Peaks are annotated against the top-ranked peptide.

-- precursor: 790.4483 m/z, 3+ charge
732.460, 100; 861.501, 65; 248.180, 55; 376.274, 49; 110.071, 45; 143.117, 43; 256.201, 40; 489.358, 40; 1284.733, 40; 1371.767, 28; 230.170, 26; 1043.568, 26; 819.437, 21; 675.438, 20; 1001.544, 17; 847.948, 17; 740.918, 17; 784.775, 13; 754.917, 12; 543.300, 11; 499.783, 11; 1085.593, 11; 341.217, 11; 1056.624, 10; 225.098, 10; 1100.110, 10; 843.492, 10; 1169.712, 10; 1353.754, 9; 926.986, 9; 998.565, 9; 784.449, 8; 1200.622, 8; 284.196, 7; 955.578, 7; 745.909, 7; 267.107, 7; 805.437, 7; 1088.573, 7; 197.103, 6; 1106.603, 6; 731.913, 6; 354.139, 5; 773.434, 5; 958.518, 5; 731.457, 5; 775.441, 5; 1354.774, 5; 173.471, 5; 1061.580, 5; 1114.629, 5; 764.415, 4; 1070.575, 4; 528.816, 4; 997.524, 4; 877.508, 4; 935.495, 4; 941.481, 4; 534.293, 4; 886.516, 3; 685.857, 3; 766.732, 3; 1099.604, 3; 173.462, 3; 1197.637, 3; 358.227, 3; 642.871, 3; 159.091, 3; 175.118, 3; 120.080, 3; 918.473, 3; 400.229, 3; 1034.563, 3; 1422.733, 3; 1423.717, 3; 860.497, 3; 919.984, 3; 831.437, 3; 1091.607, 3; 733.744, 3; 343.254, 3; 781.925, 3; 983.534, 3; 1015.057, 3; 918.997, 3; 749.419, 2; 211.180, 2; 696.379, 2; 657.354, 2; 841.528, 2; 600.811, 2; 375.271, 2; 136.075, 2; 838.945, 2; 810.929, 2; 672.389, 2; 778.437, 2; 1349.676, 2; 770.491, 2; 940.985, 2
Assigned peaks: none made
Peptide: no reliable match
Measured neutral mass: 2368.323 Da

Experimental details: The sample analysed here came from Thermochaetoides thermophila. Protease used: trypsin. The instrument in this experiment was Q Exactive Plus; ions were fragmented by HCD.